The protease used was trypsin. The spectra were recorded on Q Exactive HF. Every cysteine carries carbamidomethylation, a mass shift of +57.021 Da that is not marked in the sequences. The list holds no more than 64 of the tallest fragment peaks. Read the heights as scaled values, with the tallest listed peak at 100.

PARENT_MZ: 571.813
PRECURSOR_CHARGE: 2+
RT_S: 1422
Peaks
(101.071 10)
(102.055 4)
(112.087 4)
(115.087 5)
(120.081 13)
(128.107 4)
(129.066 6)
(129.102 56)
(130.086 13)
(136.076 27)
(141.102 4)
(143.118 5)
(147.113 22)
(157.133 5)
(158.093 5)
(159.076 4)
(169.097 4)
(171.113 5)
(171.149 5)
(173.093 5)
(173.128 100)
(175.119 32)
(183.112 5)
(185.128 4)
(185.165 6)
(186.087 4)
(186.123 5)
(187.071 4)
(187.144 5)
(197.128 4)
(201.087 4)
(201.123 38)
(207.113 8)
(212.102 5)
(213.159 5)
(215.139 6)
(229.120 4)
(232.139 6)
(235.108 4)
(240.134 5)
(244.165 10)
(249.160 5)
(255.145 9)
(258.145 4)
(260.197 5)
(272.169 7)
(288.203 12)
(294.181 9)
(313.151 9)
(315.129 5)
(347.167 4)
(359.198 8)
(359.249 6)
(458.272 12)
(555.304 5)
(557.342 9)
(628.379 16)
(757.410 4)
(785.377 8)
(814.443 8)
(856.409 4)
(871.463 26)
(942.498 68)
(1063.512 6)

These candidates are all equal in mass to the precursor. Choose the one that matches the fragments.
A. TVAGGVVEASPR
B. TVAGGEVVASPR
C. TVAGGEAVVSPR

C, that is, TVAGGEAVVSPR.

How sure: 99%
Ion assignments: 175.119 y1, 272.169 y2, 359.198 y3, 458.272 y4, 557.342 y5, 628.379 y6, 757.410 y7, 814.443 y8, 942.498 y10, 201.123 b2, 871.463 b10, 158.093 y1-NH3, 255.145 y2-NH3, 183.112 b2-H2O, 173.128 a2, 244.165 a3, 101.071 AG-CO internal, 129.066 AG internal, 143.118 VA-CO internal, 159.076 GE-CO internal, 171.113 VA internal, 173.093 EA-CO internal, 186.087 AGG internal, 187.071 GE internal, 201.087 EA internal, 315.129 AGGE internal, 102.055 E immonium, 112.087 R-NH3 immonium